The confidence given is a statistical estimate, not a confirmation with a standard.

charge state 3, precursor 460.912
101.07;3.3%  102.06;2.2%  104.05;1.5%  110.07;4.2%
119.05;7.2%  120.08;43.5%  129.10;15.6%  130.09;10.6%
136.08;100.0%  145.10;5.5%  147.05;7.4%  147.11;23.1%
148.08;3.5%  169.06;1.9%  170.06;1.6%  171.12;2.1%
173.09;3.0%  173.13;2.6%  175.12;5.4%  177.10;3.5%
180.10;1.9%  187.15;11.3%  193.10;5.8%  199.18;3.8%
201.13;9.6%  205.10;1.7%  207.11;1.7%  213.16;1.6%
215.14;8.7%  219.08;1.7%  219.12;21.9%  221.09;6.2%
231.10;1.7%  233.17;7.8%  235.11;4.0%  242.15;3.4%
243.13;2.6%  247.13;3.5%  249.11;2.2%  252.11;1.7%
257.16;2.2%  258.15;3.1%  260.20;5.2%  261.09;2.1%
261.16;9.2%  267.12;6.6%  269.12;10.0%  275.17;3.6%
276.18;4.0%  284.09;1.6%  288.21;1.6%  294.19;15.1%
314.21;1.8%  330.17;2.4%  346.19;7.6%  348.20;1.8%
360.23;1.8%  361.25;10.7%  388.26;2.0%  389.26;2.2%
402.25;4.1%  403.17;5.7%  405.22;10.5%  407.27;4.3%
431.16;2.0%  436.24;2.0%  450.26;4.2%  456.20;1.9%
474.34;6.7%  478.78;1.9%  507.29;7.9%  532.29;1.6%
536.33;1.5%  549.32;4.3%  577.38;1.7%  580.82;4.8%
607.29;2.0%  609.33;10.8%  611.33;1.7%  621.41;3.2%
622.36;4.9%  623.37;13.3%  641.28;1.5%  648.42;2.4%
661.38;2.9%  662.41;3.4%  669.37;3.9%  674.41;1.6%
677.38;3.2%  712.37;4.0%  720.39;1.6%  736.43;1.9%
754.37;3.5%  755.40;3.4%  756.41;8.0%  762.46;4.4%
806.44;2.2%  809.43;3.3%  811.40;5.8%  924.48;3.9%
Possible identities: {"YGFGGHNAAVIFK": 0.99}
Molecular formula: C66H93N17O16 | Calculated monoisotopic mass: 1379.6986 Da | Precursor neutral mass: 1379.714 Da | Cleavage: one end was not made by the enzyme | Stretches of unproven order: A9-V10
Annotation: 136.08 = Imm-Y, 120.08 = Imm-F, 147.11 = y1, 129.10 = y1-H2O, 294.19 = y2, 609.33 = y12^2+, 130.09 = y1-NH3, 261.16 = internal IF, 507.29 = y10^2+, 233.17 = internal IF-CO, 221.09 = b2, 193.10 = a2, 580.82 = y11^2+, 762.46 = y7, 407.27 = y3, 450.26 = y8^2+, 110.07 = Imm-H, 276.18 = y2-H2O, 177.10 = internal GF-CO, 242.15 = internal AAV, 648.42 = y6, 389.26 = y3-H2O, 171.12 = internal AV, 478.78 = y9^2+, 360.23 = internal VIF, 205.10 = internal GF, 577.38 = y5, 252.11 = internal HN, 213.16 = internal VI

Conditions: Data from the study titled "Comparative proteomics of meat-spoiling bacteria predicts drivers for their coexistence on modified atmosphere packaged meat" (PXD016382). Conditions of this sample: material: bacterial cells; medium: meat simulation medium; time: exponential growth phase. The protease used was trypsin. The instrument was Q Exactive HF-X, and the fragmentation method was HCD.